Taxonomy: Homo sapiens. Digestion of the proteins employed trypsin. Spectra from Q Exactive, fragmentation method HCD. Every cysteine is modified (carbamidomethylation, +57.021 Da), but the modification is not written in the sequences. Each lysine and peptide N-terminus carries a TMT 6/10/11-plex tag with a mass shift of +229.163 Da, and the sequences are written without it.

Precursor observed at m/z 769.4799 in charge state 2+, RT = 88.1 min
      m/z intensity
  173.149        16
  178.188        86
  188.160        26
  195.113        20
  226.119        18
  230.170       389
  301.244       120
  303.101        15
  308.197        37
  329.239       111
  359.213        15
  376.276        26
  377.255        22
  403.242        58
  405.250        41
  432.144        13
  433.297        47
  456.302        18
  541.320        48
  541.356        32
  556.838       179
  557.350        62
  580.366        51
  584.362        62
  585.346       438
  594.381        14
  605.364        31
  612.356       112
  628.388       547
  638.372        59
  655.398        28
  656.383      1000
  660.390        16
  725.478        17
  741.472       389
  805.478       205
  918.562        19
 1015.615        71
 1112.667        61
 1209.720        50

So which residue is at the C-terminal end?
Lysine (K).

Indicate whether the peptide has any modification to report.
No, there is none to report.

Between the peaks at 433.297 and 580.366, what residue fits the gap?
Observed difference: 147.069. Matching residue: phenylalanine (F). Residue mass: 147.068.

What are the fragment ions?
230.17	tag ion
301.24	a1
308.20	int PPL
329.24	b1
376.28	y1
403.24	y5++
405.25	int PPPL
433.30	y2
556.84	y8++
580.37	y3
605.36	y9++
805.48	y5
918.56	y6
1015.62	y7
1112.67	y8
1209.72	y9

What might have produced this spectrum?
VPPPLPQFGK (0.99)

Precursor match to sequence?
Theoretical m/z 769.4790; mass error +1.2 ppm.

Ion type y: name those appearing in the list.
y1, y2, y3, y5, y6, y7, y8 and y9.